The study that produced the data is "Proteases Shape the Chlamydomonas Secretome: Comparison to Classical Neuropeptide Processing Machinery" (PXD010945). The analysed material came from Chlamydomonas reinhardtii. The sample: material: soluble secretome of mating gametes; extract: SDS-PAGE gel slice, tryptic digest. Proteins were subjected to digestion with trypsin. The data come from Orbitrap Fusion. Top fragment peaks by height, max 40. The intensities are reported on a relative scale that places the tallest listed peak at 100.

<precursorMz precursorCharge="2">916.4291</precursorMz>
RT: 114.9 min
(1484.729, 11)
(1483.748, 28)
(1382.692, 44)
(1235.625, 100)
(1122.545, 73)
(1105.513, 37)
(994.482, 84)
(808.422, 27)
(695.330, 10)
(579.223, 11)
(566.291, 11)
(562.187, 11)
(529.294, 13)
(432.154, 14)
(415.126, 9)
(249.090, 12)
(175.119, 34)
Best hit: SNM[Oxidation]TFIQGEIEYLDR
Estimated confidence: very high, 99%
Other possibilities: none in contention
PTMs: oxidation on M3
Chemical formula: C79H122N20O28S
Calculated monoisotopic mass: 1830.8458 Da
Precursor error: -1.2 ppm
Matched intensity: 92%
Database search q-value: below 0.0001
Precursor neutral mass: 1830.844 Da
Residues whose order the peaks leave open: S1-M3, G8-E9, Y12-D14
Fragment ions: y10 = 1235.625, y8 = 994.482, y9 = 1122.545, y11 = 1382.692, y9-NH3 = 1105.513, y1 = 175.119, y12 = 1483.748, y6 = 808.422, b4-H2O = 432.154, int(M[Oxidation]T) = 249.090, b5-H2O = 579.223, y4 = 566.291, y5 = 695.330